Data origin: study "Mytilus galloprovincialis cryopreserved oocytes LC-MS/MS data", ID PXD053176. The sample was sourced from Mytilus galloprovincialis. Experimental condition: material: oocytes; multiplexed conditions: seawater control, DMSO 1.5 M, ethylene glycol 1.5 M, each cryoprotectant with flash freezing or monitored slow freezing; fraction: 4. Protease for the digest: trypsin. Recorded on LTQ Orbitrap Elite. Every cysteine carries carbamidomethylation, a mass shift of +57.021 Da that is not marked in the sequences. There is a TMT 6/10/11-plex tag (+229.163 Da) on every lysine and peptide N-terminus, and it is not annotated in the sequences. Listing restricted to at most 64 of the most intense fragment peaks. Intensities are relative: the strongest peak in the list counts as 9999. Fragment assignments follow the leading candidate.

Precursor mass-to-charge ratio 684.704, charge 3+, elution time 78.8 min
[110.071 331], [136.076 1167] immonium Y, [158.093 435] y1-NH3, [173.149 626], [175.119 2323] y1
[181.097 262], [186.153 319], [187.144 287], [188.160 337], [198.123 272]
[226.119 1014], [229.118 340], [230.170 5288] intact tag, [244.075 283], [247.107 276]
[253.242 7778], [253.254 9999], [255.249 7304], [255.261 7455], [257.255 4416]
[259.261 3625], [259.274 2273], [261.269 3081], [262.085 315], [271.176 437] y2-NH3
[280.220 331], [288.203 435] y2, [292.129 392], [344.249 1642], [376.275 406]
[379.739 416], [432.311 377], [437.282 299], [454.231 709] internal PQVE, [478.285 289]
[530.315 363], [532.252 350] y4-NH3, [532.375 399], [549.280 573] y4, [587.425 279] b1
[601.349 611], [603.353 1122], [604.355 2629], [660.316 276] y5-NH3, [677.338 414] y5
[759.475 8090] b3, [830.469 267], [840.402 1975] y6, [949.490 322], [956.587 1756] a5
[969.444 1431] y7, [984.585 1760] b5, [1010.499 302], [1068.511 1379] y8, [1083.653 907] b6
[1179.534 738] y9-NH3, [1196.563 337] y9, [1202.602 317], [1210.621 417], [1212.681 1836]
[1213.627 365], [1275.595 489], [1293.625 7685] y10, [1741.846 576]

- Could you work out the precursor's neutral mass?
  By the relation M = (m/z − 1.00728) × 3, M is 2051.090 Da.

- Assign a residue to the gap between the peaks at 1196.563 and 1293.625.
  gap=97.062; residue=proline (P); residue mass=97.053

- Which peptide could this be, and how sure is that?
  KGDPQVEYQCTIR
P(correct): 99%
Other candidates: none close

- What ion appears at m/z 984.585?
  m/z: 984.585 | Ion: b5 | Description: the first 5 residues (KGDPQ), charge 1+

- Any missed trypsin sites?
  1 altogether: after K1.